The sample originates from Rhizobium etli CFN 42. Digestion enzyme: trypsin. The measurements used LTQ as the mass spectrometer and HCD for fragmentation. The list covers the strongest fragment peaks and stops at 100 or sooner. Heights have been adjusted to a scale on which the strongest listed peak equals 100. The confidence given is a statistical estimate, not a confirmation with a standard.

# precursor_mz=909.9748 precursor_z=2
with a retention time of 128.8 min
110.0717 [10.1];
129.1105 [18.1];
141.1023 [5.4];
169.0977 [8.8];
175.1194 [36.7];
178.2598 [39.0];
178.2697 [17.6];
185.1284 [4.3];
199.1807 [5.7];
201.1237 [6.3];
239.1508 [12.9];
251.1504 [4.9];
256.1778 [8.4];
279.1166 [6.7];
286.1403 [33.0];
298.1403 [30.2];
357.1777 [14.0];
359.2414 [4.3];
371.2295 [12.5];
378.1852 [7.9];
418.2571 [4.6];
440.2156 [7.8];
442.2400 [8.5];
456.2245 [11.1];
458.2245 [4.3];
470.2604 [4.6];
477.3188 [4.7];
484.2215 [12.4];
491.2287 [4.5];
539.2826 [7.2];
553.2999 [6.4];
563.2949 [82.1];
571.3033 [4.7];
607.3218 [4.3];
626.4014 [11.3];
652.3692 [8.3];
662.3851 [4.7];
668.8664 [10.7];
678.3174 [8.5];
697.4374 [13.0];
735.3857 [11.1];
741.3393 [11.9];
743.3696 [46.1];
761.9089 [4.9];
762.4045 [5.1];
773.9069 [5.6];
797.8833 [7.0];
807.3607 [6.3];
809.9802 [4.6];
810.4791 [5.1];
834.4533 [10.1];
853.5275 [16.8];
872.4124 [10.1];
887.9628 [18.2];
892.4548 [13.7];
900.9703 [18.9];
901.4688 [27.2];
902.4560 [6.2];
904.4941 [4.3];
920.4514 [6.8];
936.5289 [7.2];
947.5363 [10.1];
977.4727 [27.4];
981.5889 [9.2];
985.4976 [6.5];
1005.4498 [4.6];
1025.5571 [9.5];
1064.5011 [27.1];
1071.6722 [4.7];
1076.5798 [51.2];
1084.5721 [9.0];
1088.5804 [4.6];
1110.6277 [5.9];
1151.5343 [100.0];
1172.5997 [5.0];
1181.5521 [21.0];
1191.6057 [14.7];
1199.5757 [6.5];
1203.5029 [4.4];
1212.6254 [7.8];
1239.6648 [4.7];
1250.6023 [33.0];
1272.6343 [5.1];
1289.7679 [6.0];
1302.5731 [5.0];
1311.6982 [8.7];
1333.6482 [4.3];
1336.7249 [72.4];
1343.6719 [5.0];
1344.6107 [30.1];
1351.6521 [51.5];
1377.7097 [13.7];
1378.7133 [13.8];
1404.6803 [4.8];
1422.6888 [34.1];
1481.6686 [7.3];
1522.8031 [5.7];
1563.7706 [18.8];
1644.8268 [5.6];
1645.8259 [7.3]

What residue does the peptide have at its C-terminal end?
R, arginine.

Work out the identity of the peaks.
y1 +R (175.12) | y5 (607.32) | y7 +GA (735.39) | y8 +V (834.45) | y9 +I (947.54) | y10 +E (1076.58) | y11 +D (1191.61) | y13 +SV (1377.71) | y15 +GE (1563.77) | b2 +VR (256.18) | b4 +GE (442.24) | b7 +SVD (743.37) | b8 +E (872.41) | b9 +I (985.50) | b10 +V (1084.57) | b11^2 +G (571.30) | b12 +A (1212.63) | b13 +V (1311.70) | b16 +TTM (1644.83) | y4-NH3 (491.23) | b2-NH3 (239.15) | precursor-H2O^2 (900.97) | precursor-NH3^2 (901.47) | y13 isotope (1378.71) | b16 isotope (1645.83)

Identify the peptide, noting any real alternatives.
VRGESVDEIVGAVTTMR
Probability: 0.99